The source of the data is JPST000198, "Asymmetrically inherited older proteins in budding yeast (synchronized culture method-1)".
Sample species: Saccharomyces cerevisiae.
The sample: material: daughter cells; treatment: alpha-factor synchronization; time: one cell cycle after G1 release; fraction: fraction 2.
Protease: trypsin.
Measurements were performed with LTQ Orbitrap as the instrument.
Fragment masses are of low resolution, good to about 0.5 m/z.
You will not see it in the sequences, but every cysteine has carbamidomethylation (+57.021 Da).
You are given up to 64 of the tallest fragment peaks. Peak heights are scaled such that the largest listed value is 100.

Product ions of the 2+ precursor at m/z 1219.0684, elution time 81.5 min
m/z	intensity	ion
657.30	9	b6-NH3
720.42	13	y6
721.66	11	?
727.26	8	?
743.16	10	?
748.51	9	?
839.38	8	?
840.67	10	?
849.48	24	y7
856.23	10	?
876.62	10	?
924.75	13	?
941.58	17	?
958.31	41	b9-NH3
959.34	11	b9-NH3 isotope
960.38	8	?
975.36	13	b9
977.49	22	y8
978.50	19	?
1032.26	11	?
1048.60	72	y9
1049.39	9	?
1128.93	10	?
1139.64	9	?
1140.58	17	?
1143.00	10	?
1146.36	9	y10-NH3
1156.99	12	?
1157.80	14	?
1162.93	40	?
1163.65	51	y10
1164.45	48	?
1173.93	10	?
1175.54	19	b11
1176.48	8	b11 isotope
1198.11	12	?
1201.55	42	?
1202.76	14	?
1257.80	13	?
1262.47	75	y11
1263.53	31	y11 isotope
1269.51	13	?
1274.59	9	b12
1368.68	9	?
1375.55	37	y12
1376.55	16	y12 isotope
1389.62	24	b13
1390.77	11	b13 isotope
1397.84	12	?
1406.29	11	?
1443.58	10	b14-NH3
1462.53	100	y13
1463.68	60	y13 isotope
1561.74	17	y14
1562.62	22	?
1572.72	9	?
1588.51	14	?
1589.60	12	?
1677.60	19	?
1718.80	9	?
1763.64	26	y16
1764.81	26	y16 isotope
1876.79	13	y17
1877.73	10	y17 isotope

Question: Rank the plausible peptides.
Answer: NNFGQISDVSIVDAQENEICGK
Confidence: 0.99

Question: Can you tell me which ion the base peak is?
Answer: m/z 1462.53 represents y13, namely the last 13 residues (SIVDAQENEICGK), charge 1+.

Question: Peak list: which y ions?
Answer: y6, y7, y8, y9, y10, y11, y12, y13, y14, y16 and y17.